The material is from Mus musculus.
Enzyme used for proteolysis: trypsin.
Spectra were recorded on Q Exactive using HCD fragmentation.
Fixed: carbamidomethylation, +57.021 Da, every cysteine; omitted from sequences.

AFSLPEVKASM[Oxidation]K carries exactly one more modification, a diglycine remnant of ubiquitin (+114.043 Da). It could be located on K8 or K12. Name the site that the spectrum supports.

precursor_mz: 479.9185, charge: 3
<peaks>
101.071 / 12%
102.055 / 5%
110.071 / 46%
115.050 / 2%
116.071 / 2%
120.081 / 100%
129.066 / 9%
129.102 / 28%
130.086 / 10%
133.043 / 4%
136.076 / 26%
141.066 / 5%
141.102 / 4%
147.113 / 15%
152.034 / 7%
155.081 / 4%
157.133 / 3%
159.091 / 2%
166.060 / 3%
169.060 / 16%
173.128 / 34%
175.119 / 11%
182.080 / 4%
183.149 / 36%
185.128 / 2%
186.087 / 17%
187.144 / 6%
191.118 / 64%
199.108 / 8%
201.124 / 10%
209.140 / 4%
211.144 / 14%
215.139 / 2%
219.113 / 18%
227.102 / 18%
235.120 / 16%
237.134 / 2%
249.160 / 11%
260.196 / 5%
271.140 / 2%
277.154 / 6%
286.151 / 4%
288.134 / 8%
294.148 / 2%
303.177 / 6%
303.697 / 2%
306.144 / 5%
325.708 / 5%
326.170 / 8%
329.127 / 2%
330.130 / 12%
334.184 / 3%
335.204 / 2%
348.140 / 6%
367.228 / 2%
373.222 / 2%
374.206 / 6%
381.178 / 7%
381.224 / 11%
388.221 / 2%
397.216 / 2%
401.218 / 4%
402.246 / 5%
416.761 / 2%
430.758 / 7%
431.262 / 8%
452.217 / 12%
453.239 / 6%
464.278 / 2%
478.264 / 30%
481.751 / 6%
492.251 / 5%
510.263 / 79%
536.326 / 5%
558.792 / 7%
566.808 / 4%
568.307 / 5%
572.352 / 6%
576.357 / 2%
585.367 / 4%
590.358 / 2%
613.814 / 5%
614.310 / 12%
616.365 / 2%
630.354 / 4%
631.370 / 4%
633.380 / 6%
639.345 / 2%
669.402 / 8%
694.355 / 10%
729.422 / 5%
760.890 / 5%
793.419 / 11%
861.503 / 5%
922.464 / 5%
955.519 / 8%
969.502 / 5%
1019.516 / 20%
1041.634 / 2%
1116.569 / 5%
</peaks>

It is on K8, making the peptide AFSLPEVK[GG]ASM[Oxidation]K. Fits K8, not K12: y1 at 147.113, y3 at 381.178 and y4 at 452.217.

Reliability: very high, 99%
Matched peaks: 120.081: imm. F, 510.263: y8^2, 191.118: a2, 478.264: y8-64^2, 129.102: y1-18, 1019.516: y8, 219.113: b2, 147.113: y1, 452.217: y4, 793.419: y6, 130.086: y1-17, 694.355: y5, 288.134: b3-18, 326.170: internal-PEV, 955.519: y8-64, 381.178: y3, 306.144: b3, 969.502: b8-17, 922.464: y7, 729.422: y6-64, 568.307: internal-PEVK[GG], 102.055: imm. E, 630.354: y5-64, 401.218: b4-18, 566.808: y9^2, 388.221: y4-64, 639.345: internal-PEVK[GG]A, 294.148: y2, 397.216: y6^2